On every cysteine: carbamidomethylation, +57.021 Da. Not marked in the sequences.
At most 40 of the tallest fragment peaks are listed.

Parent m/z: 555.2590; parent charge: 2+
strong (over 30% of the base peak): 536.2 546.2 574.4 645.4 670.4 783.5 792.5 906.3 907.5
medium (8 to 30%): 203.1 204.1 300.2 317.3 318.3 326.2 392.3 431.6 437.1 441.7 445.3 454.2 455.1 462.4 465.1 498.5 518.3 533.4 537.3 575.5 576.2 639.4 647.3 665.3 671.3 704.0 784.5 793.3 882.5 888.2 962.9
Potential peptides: {"DSDFAEQIGK": "almost certain, 99%"}
Elemental formula: C47H72N12O19
Theoretical neutral mass: 1108.5037 Da
Bonds covered: 7 of 9
Precursor neutral mass: 1108.503 Da
Peak annotations: 204.1 [y2] | 317.3 [y3] | 445.3 [y4] | 574.4 [y5] | 645.4 [y6] | 792.5 [y7] | 907.5 [y8] | 454.2 [y8^2+] | 203.1 [b2] | 465.1 [b4] | 536.2 [b5] | 665.3 [b6] | 906.3 [b8] | 647.3 [b6-H2O] | 437.1 [a4] | 300.2 [y3-NH3 or b3-H2O] | 546.2 [p-H2O^2+] | 537.3 [b5 13C] | 575.5 [y5 13C]

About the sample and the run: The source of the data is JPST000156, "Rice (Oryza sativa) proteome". The sample was taken from Oryza sativa. Sample details: material: undifferentiated cultured cells; extract: tryptic digest. Digestion: trypsin. Note that the instrument was LTQ Orbitrap. Expect fragment mass errors of up to 0.5 m/z.